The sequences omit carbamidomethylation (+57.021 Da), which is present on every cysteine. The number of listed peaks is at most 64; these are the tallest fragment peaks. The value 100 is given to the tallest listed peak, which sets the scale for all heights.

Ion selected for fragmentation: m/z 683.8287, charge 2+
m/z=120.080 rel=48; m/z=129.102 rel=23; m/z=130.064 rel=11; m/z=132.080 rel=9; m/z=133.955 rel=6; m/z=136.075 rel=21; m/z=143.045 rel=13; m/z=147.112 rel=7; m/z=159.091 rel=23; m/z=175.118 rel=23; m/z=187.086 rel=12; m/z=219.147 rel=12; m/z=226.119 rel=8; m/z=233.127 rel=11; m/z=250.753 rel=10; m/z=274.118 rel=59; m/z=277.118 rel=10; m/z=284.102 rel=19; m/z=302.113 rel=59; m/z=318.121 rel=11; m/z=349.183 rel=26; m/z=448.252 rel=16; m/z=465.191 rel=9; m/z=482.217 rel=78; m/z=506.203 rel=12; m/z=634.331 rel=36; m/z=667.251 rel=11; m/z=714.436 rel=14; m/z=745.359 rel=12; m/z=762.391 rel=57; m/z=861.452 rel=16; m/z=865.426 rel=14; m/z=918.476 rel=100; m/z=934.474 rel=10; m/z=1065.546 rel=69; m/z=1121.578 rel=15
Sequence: DWFGVQWVSSR [confident, 99%]
Molecular formula: C64H87N17O17
Precursor error: -2.7 ppm
Matched intensity: 65%
Backbone bonds with an ion: 8 of 10
Ion assignments: 175.118 (y1) | 349.183 (y3) | 448.252 (y4) | 634.331 (y5) | 762.391 (y6) | 861.452 (y7) | 918.476 (y8) | 1065.546 (y9) | 302.113 (b2) | 506.203 (b4) | 745.359 (y6-NH3) | 284.102 (b2-H2O) | 274.118 (a2) | 120.080 (imm. F) | 159.091 (imm. W)

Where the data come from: Sample origin: Homo sapiens. Conditions of this sample: material: retinal pigment epithelium, organelle-enriched fraction; clinical group: no AMD (Minnesota Grading System stage 1). The proteins had been digested by trypsin. Measurements were performed with Orbitrap Fusion Lumos as the instrument.